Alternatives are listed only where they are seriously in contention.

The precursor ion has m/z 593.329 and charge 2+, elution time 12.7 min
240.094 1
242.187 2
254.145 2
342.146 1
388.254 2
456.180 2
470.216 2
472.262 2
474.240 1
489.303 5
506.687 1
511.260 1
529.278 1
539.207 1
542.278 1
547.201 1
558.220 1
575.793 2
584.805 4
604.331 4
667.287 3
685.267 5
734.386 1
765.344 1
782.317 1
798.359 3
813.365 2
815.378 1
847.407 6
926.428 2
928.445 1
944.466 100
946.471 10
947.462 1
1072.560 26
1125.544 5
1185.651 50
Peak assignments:
242.187: b2
388.254: y3
489.303: y4
511.260: b9-H2O^2
584.805: p-NH3^2
604.331: y5
847.407: y7
944.466: y8
1072.560: y9
1185.651: p
Proposed peptide: IKPNEDTQLK
Match confidence: 99%
Alternative assignments: -
Mods: none | Share of listed intensity explained: 78% | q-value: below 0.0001 | Protein match: Candidate beta-xylosidase Glycoside hydrolase family 3 (Fjoh_3874, A5FD30) | Position in protein: 760-769 | Residues whose order the peaks leave open: N4-E5, Q8-K10

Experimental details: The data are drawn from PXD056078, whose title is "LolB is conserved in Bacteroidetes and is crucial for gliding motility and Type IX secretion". Species sampled: Flavobacterium johnsoniae. Protease for the digest: trypsin. Spectra were acquired on timsTOF Pro.